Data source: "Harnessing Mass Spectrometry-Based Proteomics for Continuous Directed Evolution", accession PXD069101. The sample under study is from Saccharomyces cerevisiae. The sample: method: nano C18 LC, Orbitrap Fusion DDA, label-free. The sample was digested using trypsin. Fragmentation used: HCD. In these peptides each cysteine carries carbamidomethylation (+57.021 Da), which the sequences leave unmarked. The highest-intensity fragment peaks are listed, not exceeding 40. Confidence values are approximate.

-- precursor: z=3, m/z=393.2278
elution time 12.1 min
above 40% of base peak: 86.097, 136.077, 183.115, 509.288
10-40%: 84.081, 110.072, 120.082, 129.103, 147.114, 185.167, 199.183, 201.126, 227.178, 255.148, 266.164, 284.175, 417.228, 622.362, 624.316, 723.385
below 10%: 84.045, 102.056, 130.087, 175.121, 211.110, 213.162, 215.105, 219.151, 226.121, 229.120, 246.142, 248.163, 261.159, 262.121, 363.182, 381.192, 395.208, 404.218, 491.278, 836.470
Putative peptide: EVILVDPQHK (high, 99%)
Modified residues: none; Formula: C53H88N14O16; Matched intensity: 72%; Observed mass: 1176.662 Da; Residues whose order the peaks leave open: E1-V2, P7-Q8
Annotation: 147.114 y1, 284.175 y2, 509.288 y4, 255.148 y4++, 624.316 y5, 723.385 y6, 836.470 y7, 229.120 b2, 129.103 y1-H2O, 130.087 y1-NH3, 266.164 y2-H2O, 395.208 y3-NH3, 491.278 y4-H2O, 211.110 b2-H2O, 102.056 a1, 201.126 a2, 185.167 internal-VI-CO, 199.183 internal-IL-CO, 213.162 internal-VI, 215.105 internal-VD, 226.121 internal-PQ, 227.178 internal-IL, 363.182 internal-PQH, 84.045 E-H2O immonium, 84.081 K-NH3 immonium, 86.097 L/I immonium, 110.072 H immonium